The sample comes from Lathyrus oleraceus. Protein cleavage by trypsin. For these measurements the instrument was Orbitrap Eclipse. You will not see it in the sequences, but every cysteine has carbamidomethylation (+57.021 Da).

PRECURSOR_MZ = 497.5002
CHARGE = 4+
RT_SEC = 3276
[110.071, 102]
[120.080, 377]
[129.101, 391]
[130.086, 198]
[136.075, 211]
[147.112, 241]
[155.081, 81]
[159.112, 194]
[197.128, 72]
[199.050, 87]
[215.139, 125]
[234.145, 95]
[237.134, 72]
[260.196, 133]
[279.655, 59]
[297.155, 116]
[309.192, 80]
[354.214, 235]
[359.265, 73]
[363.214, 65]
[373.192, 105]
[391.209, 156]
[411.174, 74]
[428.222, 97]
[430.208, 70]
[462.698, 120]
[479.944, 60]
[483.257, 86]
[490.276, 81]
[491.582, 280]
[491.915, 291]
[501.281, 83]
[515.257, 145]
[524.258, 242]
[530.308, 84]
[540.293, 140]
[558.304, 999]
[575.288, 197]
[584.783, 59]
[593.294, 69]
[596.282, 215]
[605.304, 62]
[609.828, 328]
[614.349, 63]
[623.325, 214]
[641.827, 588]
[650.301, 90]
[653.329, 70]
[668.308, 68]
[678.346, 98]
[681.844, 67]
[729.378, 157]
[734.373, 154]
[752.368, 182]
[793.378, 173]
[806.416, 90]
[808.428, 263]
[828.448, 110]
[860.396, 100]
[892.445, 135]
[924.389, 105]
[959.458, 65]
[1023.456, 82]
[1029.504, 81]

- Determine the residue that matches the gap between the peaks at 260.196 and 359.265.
  The match is valine (V): gap 99.069, residue mass 99.068.

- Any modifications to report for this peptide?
  Yes, it bears oxidation on M7 and oxidation on M15.

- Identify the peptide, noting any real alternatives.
  KGPAFGM[+15.9949]PGVHVDGM[+15.9949]DVLK [0.99]

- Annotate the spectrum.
  * 147.112 = y1
* 260.196 = y2
* 359.265 = y3
* 678.346 = y6
* 793.378 = y7
* 892.445 = y8
* 1029.504 = y9
* 515.257 = y9 2+
* 593.294 = y11 2+
* 641.827 = y12 2+
* 428.222 = y12 3+
* 354.214 = b4
* 501.281 = b5
* 558.304 = b6
* 279.655 = b6 2+
* 430.208 = b9 2+
* 129.101 = y1-H2O
* 130.086 = y1-NH3
* 614.349 = y6-CH4SO
* 729.378 = y7-CH4SO
* 828.448 = y8-CH4SO
* 483.257 = y9-CH4SO 2+
* 584.783 = y11-NH3 2+
* 609.828 = y12-CH4SO 2+
* 540.293 = b6-H2O
* 530.308 = a6
* 155.081 = internal GP
* 237.134 = internal VH
* 391.209 = internal PGVH
* 490.276 = internal PGVHV
* 605.304 = internal PGVHVD
* 110.071 = Imm-H
* 120.080 = Imm-F

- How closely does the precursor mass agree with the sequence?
  Compared with the calculated m/z (497.4999), the error amounts to +0.7 ppm.